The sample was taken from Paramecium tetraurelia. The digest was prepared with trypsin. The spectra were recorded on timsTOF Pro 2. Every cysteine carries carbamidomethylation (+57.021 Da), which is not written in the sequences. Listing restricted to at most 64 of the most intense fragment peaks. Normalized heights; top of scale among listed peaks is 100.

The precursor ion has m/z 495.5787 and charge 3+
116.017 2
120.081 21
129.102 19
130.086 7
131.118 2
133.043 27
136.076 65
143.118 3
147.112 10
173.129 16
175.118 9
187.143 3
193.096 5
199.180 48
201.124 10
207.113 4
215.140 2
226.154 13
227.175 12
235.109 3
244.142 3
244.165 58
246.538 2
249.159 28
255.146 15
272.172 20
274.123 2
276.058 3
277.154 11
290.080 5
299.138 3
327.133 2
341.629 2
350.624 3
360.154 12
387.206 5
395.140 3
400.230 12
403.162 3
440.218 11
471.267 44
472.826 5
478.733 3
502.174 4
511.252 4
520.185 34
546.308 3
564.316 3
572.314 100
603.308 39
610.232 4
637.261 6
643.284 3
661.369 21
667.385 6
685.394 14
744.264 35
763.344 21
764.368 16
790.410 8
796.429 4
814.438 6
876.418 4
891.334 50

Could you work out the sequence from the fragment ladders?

The neutral mass is 1483.714 Da for the 3+ precursor at m/z 495.5787.

Take water plus a proton (19.018) as the start and read the y series from the C-terminus:
y1 175.118: +156.100 = R
y2 272.172: +97.054 = P
y3 400.230: +128.058 = Q
y4 471.267: +71.037 = A
y5 572.314: +101.047 = T
y6 685.394: +113.080 = L/I
y7 814.438: +129.044 = E
Remainder from the last y ion to MH+: 670.28 = unidentified residues

The b ladder begins at 1.007 (a proton) and is read from the N-terminus:
b2 277.154: +276.147 = maybe L/I + Y; order not shown
b3 440.218: +163.064 = Y
b4 511.252: +71.034 = A

The complement of y 814.438 lies 160.04 from b 511.252: C(+57.02)

That gives <276.147>YACELTAQPR; these steps do not settle the rest. L is written for L/I.

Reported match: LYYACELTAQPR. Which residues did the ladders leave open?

276.147 = LY (calculated 276.147)
The whole peptide comes to 1483.713 Da, against 1483.714 measured.

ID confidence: confident
Fragment annotation:
imm(C(cam)): 133.04
imm(Y): 136.08
y1: 175.12
a2: 249.16
y2-NH3: 255.15
y2: 272.17
b2: 277.15
internal-YAC: 395.14
y3: 400.23
internal-CEL: 403.16
b3: 440.22
y4: 471.27
y8-H2O²⁺: 478.73
b4: 511.25
y5: 572.31
y6-H2O: 667.39
y6: 685.39
y7-H2O: 796.43
y7: 814.44